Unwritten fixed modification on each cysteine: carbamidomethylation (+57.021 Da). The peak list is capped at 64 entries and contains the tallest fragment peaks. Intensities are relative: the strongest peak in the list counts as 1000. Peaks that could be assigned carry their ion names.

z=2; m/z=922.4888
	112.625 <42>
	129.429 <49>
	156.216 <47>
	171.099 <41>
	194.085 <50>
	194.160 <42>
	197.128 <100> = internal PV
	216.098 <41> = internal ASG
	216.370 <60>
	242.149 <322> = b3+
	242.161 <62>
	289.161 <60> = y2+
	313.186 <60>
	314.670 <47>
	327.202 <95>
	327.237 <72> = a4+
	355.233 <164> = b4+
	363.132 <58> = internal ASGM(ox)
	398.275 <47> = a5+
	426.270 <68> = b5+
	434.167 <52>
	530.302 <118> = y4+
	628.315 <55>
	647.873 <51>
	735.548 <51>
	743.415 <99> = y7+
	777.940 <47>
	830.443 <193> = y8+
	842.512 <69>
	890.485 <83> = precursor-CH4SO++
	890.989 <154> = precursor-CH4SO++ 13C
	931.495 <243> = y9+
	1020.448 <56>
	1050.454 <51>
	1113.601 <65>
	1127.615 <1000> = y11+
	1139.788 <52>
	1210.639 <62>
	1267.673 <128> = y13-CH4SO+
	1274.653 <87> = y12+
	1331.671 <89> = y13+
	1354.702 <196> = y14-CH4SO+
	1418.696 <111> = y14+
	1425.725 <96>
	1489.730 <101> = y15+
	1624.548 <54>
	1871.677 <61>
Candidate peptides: {"AAVLASGM(ox)PVTSGGVQLNR": 0.99}
Modified residues: oxidation on M8; Calculated mass: 1842.9622 Da; Precursor error: +0.5 ppm; Matched intensity: 71%; Bonds covered: 11 of 18; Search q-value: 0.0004; From protein: Putative acyltransferase Rv0859 (fadA, O53871)

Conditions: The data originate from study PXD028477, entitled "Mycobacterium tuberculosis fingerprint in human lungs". Organisms in this study: Homo sapiens and Mycobacterium tuberculosis H37Rv. Sample conditions: material: exhaled breath condensate; extract: total protein, trypsin digest. The digestion used trypsin. MS/MS acquired on Q Exactive HF-X.